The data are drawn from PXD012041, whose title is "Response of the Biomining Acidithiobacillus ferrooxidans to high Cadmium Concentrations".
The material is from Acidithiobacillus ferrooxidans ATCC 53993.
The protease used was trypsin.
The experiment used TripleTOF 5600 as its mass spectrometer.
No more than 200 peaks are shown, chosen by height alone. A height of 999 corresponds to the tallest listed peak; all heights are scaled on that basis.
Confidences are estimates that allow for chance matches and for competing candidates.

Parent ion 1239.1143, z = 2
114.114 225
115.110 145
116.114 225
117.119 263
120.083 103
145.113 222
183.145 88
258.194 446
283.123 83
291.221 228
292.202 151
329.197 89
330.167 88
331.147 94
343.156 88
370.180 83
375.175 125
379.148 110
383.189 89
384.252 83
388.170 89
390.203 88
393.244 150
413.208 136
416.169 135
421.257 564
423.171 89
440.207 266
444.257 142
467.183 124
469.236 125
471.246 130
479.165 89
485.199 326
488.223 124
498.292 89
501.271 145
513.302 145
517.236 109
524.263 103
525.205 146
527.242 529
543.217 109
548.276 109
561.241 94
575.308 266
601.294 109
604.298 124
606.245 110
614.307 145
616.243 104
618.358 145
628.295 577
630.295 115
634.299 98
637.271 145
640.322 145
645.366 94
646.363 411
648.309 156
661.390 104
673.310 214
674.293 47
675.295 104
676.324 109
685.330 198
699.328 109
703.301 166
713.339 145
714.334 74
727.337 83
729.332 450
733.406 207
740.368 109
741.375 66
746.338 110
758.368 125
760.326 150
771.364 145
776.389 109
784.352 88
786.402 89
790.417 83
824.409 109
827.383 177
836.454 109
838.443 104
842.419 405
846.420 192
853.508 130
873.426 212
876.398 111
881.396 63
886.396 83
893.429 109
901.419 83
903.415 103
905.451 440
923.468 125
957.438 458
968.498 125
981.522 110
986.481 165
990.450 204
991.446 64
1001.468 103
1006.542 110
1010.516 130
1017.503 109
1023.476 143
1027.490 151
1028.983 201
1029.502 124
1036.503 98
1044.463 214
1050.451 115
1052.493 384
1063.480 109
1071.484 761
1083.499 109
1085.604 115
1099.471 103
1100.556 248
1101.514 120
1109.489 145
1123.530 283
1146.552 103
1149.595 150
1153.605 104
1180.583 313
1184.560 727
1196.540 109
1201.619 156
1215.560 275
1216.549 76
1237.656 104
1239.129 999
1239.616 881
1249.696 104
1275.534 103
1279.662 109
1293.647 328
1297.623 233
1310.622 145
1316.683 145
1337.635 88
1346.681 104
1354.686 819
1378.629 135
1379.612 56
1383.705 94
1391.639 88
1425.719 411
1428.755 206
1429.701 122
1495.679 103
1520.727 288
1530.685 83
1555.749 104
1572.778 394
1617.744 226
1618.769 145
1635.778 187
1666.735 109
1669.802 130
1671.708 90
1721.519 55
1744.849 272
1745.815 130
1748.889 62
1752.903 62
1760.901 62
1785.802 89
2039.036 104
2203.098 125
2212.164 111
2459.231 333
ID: [+144.1021]-LYPGASGDFAGLLNDLTTSC[+45.9877]K[+144.1021] (very high)
PTMs: an iTRAQ 4-plex tag on the N-terminus, methylthio (MMTS) blocking on C20 and an iTRAQ 4-plex tag on K21
Formula: C103[13C]6H173N25[15N]2O34S2
Error: -3.3 ppm
Share of listed intensity explained: 40%
Cleavages seen: 17 of 20
Source protein: Fructose-1,6-bisphosphatase class 1 (fbp, B5ELA6)
Order not shown by the fragments: P3-A5, C20-K21
Annotated peaks: 114.114 [reporter ion]; 115.110 [reporter ion]; 116.114 [reporter ion]; 117.119 [reporter ion]; 120.083 [immonium F]; 258.194 [b1]; 330.167 [DLT internal]; 421.257 [b2]; 440.207 [y2]; 485.199 [PGASGD internal]; 527.242 [y3]; 628.295 [y4]; 640.322 [y10-H2O++]; 646.363 [b5]; 729.332 [y5]; 733.406 [b6]; 790.417 [b7]; 824.409 [y6-H2O]; 842.419 [y6]; 905.451 [b8]; 957.438 [y7]; 1028.983 [y19++]; 1052.493 [b9]; 1071.484 [y8]; 1101.514 [y20-H2O++]; 1123.530 [b10]; 1180.583 [b11]; 1184.560 [y9]; 1279.662 [y10-H2O]; 1293.647 [b12]; 1337.635 [y11-NH3]; 1354.686 [y11]; 1425.719 [y12]; 1555.749 [y13-NH3]; 1572.778 [y13]; 1618.769 [b15-NH3]; 1635.778 [b15]; 1669.802 [y14-H2O]; 1744.849 [y15]; 1748.889 [b16]